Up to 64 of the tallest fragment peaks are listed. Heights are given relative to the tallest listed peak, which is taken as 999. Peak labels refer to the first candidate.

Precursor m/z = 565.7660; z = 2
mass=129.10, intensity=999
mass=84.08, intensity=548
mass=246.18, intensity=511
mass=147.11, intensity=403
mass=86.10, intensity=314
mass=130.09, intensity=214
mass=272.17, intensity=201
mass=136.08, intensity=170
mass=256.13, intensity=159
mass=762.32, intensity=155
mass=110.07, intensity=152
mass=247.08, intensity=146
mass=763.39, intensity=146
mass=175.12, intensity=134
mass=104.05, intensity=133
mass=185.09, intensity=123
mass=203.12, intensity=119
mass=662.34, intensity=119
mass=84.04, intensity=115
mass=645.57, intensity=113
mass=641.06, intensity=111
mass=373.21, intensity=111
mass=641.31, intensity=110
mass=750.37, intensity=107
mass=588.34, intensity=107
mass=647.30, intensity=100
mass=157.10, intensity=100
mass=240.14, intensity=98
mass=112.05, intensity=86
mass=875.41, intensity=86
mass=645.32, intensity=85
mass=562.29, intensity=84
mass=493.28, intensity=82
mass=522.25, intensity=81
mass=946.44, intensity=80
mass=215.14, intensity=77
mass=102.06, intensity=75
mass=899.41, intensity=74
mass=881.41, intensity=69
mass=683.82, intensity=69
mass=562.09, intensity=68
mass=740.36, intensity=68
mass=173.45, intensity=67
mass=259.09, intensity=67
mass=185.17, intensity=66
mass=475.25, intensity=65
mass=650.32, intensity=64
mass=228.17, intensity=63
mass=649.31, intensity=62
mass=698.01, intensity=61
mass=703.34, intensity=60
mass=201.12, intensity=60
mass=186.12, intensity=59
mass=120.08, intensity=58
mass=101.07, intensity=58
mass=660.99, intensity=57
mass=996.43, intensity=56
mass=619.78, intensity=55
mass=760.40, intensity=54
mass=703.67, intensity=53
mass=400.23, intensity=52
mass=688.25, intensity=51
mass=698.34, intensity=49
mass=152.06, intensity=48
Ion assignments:
86.10,L/I immonium
256.13,b3
762.32,y6
175.12,y1
185.09,b2
84.04,Q-NH3 immonium
647.30,y5
157.10,a2
875.41,y7
522.25,y9++
946.44,y8
101.07,Q immonium
400.23,y3
Peptide: SPALDSC[+57.0215]PQR - 0.99
Mods: carbamidomethylation on C7; Molecular formula: C45H75N15O17S; Calculated mass: 1129.5186 Da; Precursor mass error: -1.0 ppm; Cleavages seen: 7 of 9

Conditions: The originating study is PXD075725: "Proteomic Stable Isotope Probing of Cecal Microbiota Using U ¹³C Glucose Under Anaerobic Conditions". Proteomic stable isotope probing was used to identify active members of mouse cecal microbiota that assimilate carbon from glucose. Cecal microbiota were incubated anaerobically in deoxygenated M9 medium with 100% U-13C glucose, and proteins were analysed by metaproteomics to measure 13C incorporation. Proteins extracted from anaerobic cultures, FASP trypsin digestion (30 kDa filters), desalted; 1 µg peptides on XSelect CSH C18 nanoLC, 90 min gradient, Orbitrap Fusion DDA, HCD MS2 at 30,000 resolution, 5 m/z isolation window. The sample: organism: mouse cecal microbiota; treatment: 100% U-13C glucose labelling; medium: deoxygenated M9 medium with 0.3 g/L sodium thioglycolate; setting: anaerobic incubation. Protease: trypsin. The fragmentation method was HCD, and the measurements were made on Orbitrap Fusion Lumos.